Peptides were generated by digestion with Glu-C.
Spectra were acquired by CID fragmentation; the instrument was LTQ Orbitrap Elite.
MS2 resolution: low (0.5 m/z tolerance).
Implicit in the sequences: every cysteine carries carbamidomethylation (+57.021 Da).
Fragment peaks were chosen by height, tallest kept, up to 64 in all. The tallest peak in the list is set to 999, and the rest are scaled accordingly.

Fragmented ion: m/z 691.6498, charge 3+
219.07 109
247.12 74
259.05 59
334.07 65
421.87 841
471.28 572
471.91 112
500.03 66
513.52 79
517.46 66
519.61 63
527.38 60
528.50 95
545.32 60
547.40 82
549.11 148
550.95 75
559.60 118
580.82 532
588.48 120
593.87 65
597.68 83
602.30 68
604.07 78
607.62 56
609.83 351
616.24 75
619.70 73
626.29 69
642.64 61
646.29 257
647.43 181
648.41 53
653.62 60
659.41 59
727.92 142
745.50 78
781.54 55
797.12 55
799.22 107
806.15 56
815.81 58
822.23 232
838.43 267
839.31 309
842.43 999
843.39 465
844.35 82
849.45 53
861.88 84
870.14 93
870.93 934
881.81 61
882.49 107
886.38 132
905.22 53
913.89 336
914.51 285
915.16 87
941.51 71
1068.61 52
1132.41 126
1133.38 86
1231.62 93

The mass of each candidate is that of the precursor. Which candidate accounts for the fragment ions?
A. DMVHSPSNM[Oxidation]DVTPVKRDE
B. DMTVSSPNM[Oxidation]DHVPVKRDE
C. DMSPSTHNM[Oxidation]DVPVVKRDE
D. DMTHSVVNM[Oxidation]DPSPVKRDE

It's C: DMSPSTHNM[Oxidation]DVPVVKRDE. Matched ions (b and y): 7 for A, 8 for B, 20 for C and 4 for D.

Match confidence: 0.98
Peak assignments:
842.43,y7
421.87,y7++
471.28,y8++
580.82,y15+++
843.39,y7 isotope
609.83,y16+++
913.89,y16++
646.29,y5
822.23,y14++
727.92,y12++
1132.41,b10
219.07,a2
870.14,b8 or y15++
1231.62,b11
1133.38,b10 isotope
861.88,y15-NH3++ or y15-H2O++
547.40,y4
745.50,y6
616.24,b11++
247.12,b2
941.51,y8
602.30,y10++
334.07,b3
659.41,y11++